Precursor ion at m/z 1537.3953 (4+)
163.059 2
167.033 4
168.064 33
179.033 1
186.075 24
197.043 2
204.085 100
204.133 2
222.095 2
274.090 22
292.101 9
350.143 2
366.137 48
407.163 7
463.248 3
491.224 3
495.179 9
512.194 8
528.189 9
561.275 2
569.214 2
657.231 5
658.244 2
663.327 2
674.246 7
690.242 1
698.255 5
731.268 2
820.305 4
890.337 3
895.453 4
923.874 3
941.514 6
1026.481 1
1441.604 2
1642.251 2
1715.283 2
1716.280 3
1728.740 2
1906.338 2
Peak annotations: no assignments
Ranked matches: none found
Neutral mass: 6145.552 Da

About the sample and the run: Protein digestion was performed with trypsin. For these spectra the fragmentation method was HCD.